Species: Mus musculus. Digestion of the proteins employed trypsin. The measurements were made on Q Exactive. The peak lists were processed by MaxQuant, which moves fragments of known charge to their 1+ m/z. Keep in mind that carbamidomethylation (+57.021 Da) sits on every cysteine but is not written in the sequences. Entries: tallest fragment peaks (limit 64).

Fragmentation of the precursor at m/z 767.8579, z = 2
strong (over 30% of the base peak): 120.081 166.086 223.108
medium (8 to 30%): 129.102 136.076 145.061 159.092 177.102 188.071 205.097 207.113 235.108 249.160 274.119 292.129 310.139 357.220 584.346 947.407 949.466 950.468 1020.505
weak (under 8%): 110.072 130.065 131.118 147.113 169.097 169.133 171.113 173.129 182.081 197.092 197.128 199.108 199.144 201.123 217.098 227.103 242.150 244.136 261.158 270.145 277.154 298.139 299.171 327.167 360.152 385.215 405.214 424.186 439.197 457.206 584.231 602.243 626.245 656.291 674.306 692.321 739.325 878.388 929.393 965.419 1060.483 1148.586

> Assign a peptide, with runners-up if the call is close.
IYQGTEADSIFSGF
Assignment confidence: 0.99
Other possibilities: none

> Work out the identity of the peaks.
imm F = 120.08, y1 = 166.09, y2 = 223.11, imm Y = 136.08, y3-H2O = 292.13, y3 = 310.14, a2 = 249.16, int(FS) = 235.11, b9-H2O = 947.41, int(SG) = 145.06, int(FS-CO) = 207.11, y2-H2O = 205.10, b9 = 965.42, int(FS-H2O) = 217.10, y4 = 457.21, int(SI) = 201.12, b2 = 277.15, int(SI-CO) = 173.13, b6-H2O = 674.31, b3 = 405.21, int(IF) = 261.16, y4-H2O = 439.20, b6 = 692.32, b10-H2O = 1060.48, b8 = 878.39

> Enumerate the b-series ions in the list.
b2, b3, b6, b8 and b9.

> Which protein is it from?
Complement C1q subcomponent subunit A (C1qa, P98086), residues 226 to 239.

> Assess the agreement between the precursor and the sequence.
The m/z calculates to 767.8566, so the error is +1.6 ppm.